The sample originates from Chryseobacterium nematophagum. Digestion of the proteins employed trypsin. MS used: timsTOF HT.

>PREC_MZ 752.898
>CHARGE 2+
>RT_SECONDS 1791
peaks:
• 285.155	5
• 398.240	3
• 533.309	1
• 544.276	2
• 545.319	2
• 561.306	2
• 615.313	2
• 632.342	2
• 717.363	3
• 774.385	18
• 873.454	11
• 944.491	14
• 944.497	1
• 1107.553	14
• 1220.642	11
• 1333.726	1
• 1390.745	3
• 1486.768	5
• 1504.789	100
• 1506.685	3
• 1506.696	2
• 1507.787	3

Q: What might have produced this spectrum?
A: NGILYAVGGDKNGAR [high]

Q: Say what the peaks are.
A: precursor (1504.789); y8 (774.385); y10 (944.491); y11 (1107.553); y12 (1220.642); y9 (873.454); b3 (285.155); y7 (717.363); b4 (398.240); y14 (1390.745); b6-NH3 (615.313); y5 (545.319); b5 (561.306); b6 (632.342); b5-NH3 (544.276); a5 (533.309); y13 (1333.726)

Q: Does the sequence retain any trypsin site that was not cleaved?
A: Uncut after K11; total 1.

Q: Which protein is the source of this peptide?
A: Uncharacterized protein (D1631_05000, A0A3M7TE44), residues 483 to 497; it is shared, with other genes numbering 1.